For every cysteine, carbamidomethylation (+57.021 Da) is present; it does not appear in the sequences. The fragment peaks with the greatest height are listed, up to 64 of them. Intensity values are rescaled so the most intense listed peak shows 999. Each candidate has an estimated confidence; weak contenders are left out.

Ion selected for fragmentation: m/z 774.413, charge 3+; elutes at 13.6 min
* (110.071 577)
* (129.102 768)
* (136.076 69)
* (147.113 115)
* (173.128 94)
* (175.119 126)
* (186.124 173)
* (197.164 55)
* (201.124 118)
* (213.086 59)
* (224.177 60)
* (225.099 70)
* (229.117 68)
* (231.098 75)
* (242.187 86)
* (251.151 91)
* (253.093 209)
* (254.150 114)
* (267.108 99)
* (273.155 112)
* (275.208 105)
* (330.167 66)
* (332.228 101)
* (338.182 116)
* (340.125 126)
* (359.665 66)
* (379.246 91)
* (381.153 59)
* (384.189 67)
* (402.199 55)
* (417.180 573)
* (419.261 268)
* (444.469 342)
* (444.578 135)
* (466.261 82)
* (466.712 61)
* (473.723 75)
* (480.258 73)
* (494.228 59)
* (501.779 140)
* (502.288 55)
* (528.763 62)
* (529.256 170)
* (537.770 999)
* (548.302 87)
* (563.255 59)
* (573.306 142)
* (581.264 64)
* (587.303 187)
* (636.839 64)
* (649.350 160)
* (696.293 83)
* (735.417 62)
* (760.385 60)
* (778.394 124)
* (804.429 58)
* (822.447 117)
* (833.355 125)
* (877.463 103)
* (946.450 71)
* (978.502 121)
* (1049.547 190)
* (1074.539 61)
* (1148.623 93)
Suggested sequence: KLHENLSHDVVATVETESGKK (prob. 99%)
Elemental formula: C99H165N29O35
Cleavages seen: 17 of 20
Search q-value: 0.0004
Protein match: Voltage-dependent anion channel protein 2 (CLF_102045, H2KPI5)
Location: 87-107
Species: Clonorchis sinensis
Measured neutral mass: 2320.217 Da
Order not fixed by the main ion series: K1-L2, E4-L6
Peak assignments: {"imm H": 110.071, "y1-H2O": 129.102, "y1": 147.113, "internal LS-CO": 173.128, "internal GK": 186.124, "internal LS": 201.124, "internal ET-H2O": 213.086, "b2-H2O": 224.177, "internal SH": 225.099, "internal VE": 229.117, "internal ET": 231.098, "b2": 242.187, "internal LH": 251.151, "internal HD": 253.093, "internal HE": 267.108, "internal SGK": 273.155, "y2": 275.208, "internal TVE": 330.167, "y3": 332.228, "internal LSH": 338.182, "internal SHD": 340.125, "b3": 379.246, "internal HEN": 381.153, "internal ESGK": 402.199, "y4": 419.261, "b8^2+": 480.258, "b9-H2O^2+": 528.763, "b9-NH3^2+": 529.256, "b9^2+": 537.770, "y5": 548.302, "b10^2+": 587.303, "b11^2+": 636.839, "y6": 649.350, "b6": 735.417, "y7-H2O": 760.385, "y7": 778.394, "b7-H2O": 804.429, "b7": 822.447, "y8": 877.463, "y9": 978.502, "y10": 1049.547, "b9": 1074.539, "y11": 1148.623}

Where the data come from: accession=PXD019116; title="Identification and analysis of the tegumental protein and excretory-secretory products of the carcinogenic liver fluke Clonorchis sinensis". Species listed for the study: Rattus norvegicus and Clonorchis sinensis. Proteins were cut into peptides with trypsin. The mass spectrometer used for acquisition was LTQ Orbitrap Elite.